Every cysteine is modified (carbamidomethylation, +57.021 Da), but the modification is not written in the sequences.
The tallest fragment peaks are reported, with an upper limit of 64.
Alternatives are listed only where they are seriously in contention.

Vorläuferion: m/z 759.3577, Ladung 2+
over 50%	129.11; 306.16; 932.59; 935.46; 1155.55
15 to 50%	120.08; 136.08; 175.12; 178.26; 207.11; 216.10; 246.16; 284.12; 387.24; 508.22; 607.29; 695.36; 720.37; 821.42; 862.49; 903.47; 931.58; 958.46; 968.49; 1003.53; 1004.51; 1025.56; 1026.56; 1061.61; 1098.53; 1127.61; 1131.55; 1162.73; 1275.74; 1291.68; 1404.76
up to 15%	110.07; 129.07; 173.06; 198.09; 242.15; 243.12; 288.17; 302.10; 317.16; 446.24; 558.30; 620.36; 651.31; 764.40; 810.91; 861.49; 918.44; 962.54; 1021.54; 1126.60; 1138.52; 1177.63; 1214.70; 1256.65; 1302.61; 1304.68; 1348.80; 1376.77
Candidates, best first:
1) GASFGYNTLVSDMR (high)
Formula: C65H100N18O22S; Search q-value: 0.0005; From protein: 2-dehydro-3-deoxyphosphooctonate aldolase (kdsA, Q2K8X0); Measured neutral mass: 1516.701 Da
Identified fragments: 1155.55 is y10; 935.46 is y8; 306.16 is y2; 1098.53 is y9; 120.08 is immonium F; 175.12 is y1; 508.22 is y4; 607.29 is y5; 821.42 is y7; 720.37 is y6; 216.10 is b3; 136.08 is immonium Y; 1302.61 is y11; 198.09 is b3-H2O; 1138.52 is y10-NH3; 918.44 is y8-NH3; 129.07 is b2

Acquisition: In terms of species, the sample is from Rhizobium etli CFN 42. The digestion used trypsin. Note that the data were acquired on LTQ with HCD fragmentation.